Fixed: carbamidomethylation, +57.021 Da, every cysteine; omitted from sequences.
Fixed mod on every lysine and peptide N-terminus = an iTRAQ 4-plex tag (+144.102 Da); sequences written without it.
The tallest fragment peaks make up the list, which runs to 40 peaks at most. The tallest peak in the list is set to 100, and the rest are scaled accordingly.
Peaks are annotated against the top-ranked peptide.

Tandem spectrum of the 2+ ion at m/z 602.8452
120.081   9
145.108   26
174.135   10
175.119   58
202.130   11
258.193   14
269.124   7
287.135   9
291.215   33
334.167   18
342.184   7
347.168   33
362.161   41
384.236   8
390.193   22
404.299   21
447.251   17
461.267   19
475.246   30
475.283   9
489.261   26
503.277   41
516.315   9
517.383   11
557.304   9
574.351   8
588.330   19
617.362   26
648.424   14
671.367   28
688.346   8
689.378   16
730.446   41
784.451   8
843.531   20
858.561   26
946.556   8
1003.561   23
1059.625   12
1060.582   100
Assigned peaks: 145.108: whole tag, 174.135: a1, 175.119: y1, 202.130: b1, 287.135: y2-NH3, 334.167: a2, 362.161: b2, 447.251: a3, 475.246: b3, 516.315: y4, 588.330: b4, 617.362: y5, 671.367: b5-H2O, 689.378: b5, 730.446: y6, 784.451: b6-H2O, 843.531: y7, 1003.561: y8
Interpretation: GCILTLVER - high
Modified residues: only the fixed ones; Elemental formula: C49[13C]3H93N14[15N]O15S; Calculated monoisotopic mass: 1203.6767 Da; Cleavages seen: 6 of 8; Source protein: Eukaryotic translation initiation factor 3 subunit C (Eif3c, Q8R1B4); Organism: Mus musculus; Precursor neutral mass: 1203.676 Da; Order taken from the database: L6-E8

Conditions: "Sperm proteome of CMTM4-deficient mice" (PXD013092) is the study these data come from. Sampled organism(s): Mus musculus. The sample: material: sperm; itraq mix: Cmtm4 knockout and wild type. The peptides result from digestion with trypsin. Mass spectrometer used: Q Exactive.